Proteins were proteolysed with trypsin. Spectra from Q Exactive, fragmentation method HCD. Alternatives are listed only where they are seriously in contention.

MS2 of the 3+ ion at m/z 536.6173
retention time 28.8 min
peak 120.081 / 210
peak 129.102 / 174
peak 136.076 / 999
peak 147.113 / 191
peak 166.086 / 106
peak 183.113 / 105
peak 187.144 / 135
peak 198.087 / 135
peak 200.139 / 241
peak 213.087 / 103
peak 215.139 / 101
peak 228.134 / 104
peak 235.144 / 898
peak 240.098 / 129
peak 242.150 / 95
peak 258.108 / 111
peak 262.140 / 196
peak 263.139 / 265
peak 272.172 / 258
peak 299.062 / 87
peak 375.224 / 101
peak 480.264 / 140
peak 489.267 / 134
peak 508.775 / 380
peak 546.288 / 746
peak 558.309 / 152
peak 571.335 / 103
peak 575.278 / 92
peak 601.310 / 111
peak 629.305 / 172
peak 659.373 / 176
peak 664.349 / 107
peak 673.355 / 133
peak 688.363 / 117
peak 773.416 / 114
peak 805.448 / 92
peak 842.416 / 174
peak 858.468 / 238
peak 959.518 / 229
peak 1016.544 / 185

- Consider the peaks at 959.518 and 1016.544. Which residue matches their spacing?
  A residue mass of 57.021, that of glycine (G), matches the observed gap of 57.026.

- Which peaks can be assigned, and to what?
  136.08 [imm(Y)], 235.14 [a2], 263.14 [b2], 272.17 [y2], 480.26 [y8++], 508.78 [y9++], 558.31 [y10++], 571.34 [y4], 664.35 [y12-H2O++], 673.36 [y12++], 805.45 [y6], 959.52 [y8], 1016.54 [y9]

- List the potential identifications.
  {"YVETVGPGPHWIPR": "confident"}

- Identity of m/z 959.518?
  The signal at m/z 959.518 corresponds to y8, namely the last 8 residues (PGPHWIPR), charge 1+.

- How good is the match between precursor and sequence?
  The calculated value is m/z 536.6158, and the resulting error is +2.8 ppm.

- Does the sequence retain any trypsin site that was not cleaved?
  No missed cleavages.